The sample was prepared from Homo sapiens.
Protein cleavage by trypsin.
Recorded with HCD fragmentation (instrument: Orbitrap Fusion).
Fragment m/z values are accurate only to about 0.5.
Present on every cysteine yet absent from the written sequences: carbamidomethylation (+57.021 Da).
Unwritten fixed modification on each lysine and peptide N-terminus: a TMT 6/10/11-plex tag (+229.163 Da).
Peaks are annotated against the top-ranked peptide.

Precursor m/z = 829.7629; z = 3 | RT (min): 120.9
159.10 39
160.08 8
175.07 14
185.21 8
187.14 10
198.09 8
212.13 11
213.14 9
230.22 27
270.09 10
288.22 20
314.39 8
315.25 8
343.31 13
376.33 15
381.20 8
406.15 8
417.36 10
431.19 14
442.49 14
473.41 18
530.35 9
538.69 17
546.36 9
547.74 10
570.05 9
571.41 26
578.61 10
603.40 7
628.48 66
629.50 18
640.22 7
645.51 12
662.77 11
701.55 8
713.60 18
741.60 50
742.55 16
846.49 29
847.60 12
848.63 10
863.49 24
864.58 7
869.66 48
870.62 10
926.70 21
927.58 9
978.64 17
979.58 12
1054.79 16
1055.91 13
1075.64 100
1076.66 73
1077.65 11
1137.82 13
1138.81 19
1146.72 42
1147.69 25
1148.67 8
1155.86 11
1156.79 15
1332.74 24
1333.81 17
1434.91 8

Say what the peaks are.
y(2) = 288.22, y(3) = 417.36, y(4) = 546.36, y(5) = 645.51, y(6) = 863.49, y(7) = 978.64, y(8) = 1075.64, y(9) = 1146.72, y(10) = 1332.74, b(1) = 343.31, b(2) = 442.49, b(3) = 571.41, b(4) = 628.48, b(5) = 741.60, b(6) = 869.66, b(7) = 926.70, b(8) = 1054.79, b(9) = 1155.86, b(9)++ = 578.61, y(6)-NH3 = 846.49, a(5) = 713.60, imm(W) = 159.10, b(4) isotope = 629.50, b(5) isotope = 742.55, y(6)-NH3 isotope = 847.60, y(6) isotope = 864.58, b(6) isotope = 870.62, b(7) isotope = 927.58, y(7) isotope = 979.58, b(8) isotope = 1055.91, y(8) isotope = 1076.66, y(9) isotope = 1147.69, y(10) isotope = 1333.81

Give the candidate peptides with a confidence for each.
LVEGLQGQTWAPDW[+31.9898]VEELR, very likely, 90%